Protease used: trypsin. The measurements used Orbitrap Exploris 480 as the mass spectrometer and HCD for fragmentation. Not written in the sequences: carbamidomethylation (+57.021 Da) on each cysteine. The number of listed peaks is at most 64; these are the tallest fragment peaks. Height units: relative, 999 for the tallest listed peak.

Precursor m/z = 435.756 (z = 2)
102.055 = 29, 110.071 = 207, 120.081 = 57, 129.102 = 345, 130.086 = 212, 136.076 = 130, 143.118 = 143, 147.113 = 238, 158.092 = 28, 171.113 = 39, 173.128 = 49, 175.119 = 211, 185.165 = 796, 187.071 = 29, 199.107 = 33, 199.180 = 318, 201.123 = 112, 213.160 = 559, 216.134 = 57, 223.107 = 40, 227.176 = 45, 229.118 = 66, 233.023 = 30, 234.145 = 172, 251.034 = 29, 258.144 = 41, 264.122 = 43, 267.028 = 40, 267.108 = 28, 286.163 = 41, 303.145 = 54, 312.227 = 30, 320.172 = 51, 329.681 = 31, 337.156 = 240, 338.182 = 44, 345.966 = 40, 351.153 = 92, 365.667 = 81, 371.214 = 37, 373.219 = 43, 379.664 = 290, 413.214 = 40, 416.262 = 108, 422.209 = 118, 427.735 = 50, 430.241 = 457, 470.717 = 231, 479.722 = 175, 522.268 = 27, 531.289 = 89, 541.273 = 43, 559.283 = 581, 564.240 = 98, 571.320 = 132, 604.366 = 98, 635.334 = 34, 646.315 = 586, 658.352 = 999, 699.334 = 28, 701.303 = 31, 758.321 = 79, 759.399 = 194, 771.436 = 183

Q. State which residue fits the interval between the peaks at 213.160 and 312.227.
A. Taking the difference yields 99.067, in agreement with valine (V), residue mass 99.068.

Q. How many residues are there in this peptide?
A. 8 residues.

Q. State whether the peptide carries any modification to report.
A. No.

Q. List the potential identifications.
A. VLVEGPTR, very strong

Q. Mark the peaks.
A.
| m/z | ion |
|---|---|
| 102.055 | imm. E |
| 158.092 | y1-NH3 |
| 171.113 | int. PT-CO |
| 175.119 | y1 |
| 185.165 | a2 |
| 187.071 | int. EG |
| 199.107 | int. PT |
| 201.123 | int. VE-CO |
| 213.160 | b2 |
| 229.118 | int. VE |
| 312.227 | b3 |
| 329.681 | y6++ |
| 373.219 | y3 |
| 413.214 | y4-NH3 |
| 430.241 | y4 |
| 541.273 | y5-H2O |
| 559.283 | y5 |
| 658.352 | y6 |
| 771.436 | y7 |

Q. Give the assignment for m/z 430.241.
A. Ion: y4. m/z: 430.241. Corresponds to the last 4 residues (GPTR), charge 1+.

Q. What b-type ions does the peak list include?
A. b2 and b3.

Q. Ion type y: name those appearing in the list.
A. y1, y3, y4, y5, y6 and y7.

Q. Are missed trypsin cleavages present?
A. It has none.